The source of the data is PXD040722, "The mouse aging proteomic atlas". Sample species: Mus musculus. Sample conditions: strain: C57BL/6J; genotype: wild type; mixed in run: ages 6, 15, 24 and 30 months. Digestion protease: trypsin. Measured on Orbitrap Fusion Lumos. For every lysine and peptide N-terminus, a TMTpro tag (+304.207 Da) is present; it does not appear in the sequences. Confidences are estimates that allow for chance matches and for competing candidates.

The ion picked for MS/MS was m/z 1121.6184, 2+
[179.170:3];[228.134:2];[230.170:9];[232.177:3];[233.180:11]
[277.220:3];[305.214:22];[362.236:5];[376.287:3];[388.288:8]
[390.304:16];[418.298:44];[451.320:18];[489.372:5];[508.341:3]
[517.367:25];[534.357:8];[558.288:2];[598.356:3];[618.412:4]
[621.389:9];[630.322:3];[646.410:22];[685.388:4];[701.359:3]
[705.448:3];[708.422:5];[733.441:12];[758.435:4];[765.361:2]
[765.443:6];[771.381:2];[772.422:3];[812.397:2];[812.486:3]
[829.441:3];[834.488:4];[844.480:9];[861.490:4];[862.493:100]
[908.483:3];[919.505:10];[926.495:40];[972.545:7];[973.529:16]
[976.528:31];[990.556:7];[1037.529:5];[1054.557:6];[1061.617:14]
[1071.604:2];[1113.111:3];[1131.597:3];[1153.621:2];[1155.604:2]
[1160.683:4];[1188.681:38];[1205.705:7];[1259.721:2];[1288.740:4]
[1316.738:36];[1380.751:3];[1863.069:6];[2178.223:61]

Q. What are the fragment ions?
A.
451.320: y1 +K
598.356: y2 +M(ox)
685.388: y3 +S
772.422: y4 +S
829.441: y5 +G
926.495: y6 +P
1054.557: y7 +Q
1153.621: y8 +V
1380.751: y11 +GGL
418.298: b1 +L
517.367: b2 +V
646.410: b3 +E
733.441: b4 +S
919.505: b6 +EG
976.528: b7 +G
1188.681: b9 +LV
1316.738: b10 +Q
534.357: y2-CH4SO
621.389: y3-CH4SO
708.422: y4-CH4SO
765.443: y5-CH4SO
862.493: y6-CH4SO
908.483: y6-H2O
990.556: y7-CH4SO
1037.529: y7-NH3
1259.721: y10-CH4SO
844.480: b5-H2O
1071.604: b8-H2O
390.304: a1
489.372: a2
618.412: a3
705.448: a4
1160.683: a9
1288.740: a10
1113.111: prec-NH3²⁺
228.134: VQ internal
305.214: tag ion

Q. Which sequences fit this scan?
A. {"LVESEGGLVQPGSSM(ox)K": 0.99}

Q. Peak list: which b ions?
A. b1, b2, b3, b4, b6, b7, b9 and b10.

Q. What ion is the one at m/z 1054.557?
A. The signal at m/z 1054.557 corresponds to y7, namely the last 7 residues (QPGSSMK), charge 1+.

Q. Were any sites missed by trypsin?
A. None were missed.